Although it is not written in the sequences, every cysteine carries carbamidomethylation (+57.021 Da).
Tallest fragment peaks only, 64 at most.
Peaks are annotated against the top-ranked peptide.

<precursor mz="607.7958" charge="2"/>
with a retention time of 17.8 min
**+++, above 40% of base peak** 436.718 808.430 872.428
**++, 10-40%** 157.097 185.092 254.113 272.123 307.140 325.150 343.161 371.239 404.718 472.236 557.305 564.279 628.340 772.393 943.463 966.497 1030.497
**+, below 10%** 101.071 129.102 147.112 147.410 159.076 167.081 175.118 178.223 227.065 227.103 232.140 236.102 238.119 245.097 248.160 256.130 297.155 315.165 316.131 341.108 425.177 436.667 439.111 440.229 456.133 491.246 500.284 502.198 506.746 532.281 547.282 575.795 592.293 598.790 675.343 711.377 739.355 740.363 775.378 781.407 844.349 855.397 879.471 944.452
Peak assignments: 157.097 (a2) | 159.076 (internal SA) | 167.081 (b2-H2O) | 175.118 (y1) | 185.092 (b2) | 227.103 (internal EP) | 238.119 (internal PSA-H2O) | 245.097 (internal PM[+15.9949]) | 254.113 (b3-H2O) | 256.130 (internal PSA) | 272.123 (b3) | 315.165 (a4) | 316.131 (internal APM[+15.9949]) | 325.150 (b4-H2O) | 343.161 (b4) | 371.239 (y3) | 404.718 (y8-CH4SO++) | 436.718 (y8++) | 472.236 (y9++) | 500.284 (y4) | 502.198 (internal PM[+15.9949]AGE) | 506.746 (y10-H2O++) | 532.281 (y11-CH4SO++) | 557.305 (y5) | 564.279 (y11++) | 575.795 (precursor-CH4SO++) | 598.790 (precursor-H2O++) | 628.340 (y6) | 711.377 (y7-CH4SO) | 775.378 (y7) | 808.430 (y8-CH4SO) | 844.349 (b9) | 855.397 (y8-NH3) | 872.428 (y8) | 879.471 (y9-CH4SO) | 943.463 (y9) | 944.452 (y9 M+1) | 966.497 (y10-CH4SO) | 1030.497 (y10)
Leading candidate: SPSAPM[+15.9949]AGEPVR
Match confidence: 99%
Elemental formula: C50H83N15O18S | Bond coverage: 10 of 11 | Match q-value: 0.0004 | Neutral mass: 1213.577 Da

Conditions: Sample conditions: run type: standard; material: synthetic tryptic peptide pool. Acquisition details: instrument Orbitrap Fusion ETD, fragmentation HCD. Origin: chemical peptide synthesis.